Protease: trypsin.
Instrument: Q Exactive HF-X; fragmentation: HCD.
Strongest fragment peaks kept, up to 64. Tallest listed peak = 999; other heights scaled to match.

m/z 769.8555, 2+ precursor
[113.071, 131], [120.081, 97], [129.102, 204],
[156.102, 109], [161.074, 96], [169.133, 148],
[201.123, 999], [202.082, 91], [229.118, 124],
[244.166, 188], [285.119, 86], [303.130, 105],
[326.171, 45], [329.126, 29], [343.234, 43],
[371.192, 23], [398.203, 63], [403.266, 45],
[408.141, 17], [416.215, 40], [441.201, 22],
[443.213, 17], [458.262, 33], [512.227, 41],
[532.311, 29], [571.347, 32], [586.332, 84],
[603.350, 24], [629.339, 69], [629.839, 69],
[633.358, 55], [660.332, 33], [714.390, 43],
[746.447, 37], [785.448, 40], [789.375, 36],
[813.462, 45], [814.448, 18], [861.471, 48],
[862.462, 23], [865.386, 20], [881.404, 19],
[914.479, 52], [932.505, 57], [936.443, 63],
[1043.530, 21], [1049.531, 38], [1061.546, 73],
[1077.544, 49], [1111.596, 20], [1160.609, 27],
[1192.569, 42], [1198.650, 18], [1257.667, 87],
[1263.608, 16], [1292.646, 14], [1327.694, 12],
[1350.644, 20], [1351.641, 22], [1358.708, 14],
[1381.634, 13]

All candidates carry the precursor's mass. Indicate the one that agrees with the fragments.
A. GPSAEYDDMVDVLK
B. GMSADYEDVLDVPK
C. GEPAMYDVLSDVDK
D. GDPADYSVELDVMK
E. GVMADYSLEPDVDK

Option B. The b and y ions that match come to 0 for A, 10 for B, 0 for C, 0 for D and 0 for E.

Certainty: high
Annotated peaks: {"y1-H2O": 129.102, "y2": 244.166, "a2": 161.074, "y8": 914.479, "y9": 1077.544, "y3": 343.234, "y10": 1192.569, "y7": 785.448, "y4": 458.262, "y5": 571.347, "b4-H2O": 329.126, "y12 iso1": 1351.641, "y12": 1350.644, "y11": 1263.608}
Probably mixed in: DISNTLIMLADKHAKETEEESETPVEADLTEKQK [z=5] - b2 229.118, y3 403.266, y4 532.311, y5 633.358, y7 861.471, y8 932.505, y9 1061.546, y10 1160.609, y11 1257.667